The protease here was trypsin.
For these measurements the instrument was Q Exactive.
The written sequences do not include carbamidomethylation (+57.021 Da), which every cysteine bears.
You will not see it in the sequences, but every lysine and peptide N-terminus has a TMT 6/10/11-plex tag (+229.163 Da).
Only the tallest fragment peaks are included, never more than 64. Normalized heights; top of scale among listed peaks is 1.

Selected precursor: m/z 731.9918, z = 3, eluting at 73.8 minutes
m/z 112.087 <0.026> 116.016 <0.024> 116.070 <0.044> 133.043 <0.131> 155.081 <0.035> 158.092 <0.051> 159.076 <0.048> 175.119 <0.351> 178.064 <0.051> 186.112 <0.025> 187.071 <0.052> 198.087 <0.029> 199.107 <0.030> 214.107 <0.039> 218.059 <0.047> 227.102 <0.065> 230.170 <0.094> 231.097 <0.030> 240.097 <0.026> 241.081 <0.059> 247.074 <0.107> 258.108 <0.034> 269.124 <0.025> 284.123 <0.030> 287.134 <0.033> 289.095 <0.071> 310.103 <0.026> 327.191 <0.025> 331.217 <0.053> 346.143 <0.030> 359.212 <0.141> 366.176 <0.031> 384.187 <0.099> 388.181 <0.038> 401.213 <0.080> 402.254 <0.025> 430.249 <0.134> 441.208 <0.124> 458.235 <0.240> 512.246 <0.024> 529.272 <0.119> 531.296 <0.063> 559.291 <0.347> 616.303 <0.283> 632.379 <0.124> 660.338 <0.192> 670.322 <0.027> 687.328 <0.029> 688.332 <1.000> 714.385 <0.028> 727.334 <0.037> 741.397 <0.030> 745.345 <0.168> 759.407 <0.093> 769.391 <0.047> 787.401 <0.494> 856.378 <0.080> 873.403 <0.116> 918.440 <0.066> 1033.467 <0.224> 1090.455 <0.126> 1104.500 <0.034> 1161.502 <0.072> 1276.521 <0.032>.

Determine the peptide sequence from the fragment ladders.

The precursor at m/z 731.9918, charge 3+, has a neutral mass of 2192.954 Da.

From the C-terminus, the y series, with water plus one proton (19.018) as its origin:
y1 175.119: +156.101 = R
y3 401.213: +226.094 = a gap that could be E + P
y4 458.235: +57.022 = G
y5 529.272: +71.037 = A
y6 616.303: +87.031 = S
y7 745.345: +129.042 = E
y8 873.403: +128.058 = Q
y10 1090.455: +217.052 = a gap that could be C(+57.02) + G
y11 1161.502: +71.047 = A
y12 1276.521: +115.019 = D
Spacing between the final y ion and MH+: 917.44 = a stretch of undetermined residues

b ions: N-terminus first, starting mass one proton (1.007):
b1 359.212: +358.205 = E with the terminal +229.16
b2 430.249: +71.037 = A
b3 559.291: +129.042 = E
b4 688.332: +129.041 = E
b5 787.401: +99.069 = V
b6 918.440: +131.039 = M
b7 1033.467: +115.027 = D
b8 1104.500: +71.033 = A

That gives EAEEVMDA(217.052 Da)QESAG(226.094 Da)R; these steps do not settle the rest.

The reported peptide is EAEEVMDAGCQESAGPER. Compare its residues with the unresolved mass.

217.052: GC(+57.02), 217.052 by calculation
226.094: PE, 226.095 by calculation
Calculated mass 2192.952 Da; observed 2192.954 Da.

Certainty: 0.99
Fragment matches: [(175.119, "y1"), (401.213, "y3"), (458.235, "y4"), (529.272, "y5"), (616.303, "y6"), (745.345, "y7"), (873.403, "y8"), (1090.455, "y10"), (1161.502, "y11"), (1276.521, "y12"), (359.212, "b1"), (430.249, "b2"), (559.291, "b3"), (688.332, "b4"), (787.401, "b5"), (918.440, "b6"), (1033.467, "b7"), (1104.500, "b8"), (158.092, "y1-17"), (287.134, "y2-17"), (384.187, "y3-17"), (441.208, "y4-17"), (512.246, "y5-17"), (727.334, "y7-18"), (856.378, "y8-17"), (670.322, "b4-18"), (769.391, "b5-18"), (331.217, "a1"), (402.254, "a2"), (531.296, "a3"), (660.338, "a4"), (759.407, "a5"), (155.081, "internal GP"), (159.076, "internal SA"), (187.071, "internal DA"), (199.107, "internal PE-28"), (218.059, "internal GC"), (227.102, "internal PE"), (240.097, "internal QE-18"), (247.074, "internal MD"), (258.108, "internal QE"), (284.123, "internal GPE"), (289.095, "internal CQ"), (346.143, "internal VMD"), (112.087, "immonium R-17"), (133.043, "immonium C(cam)"), (230.170, "whole tag")]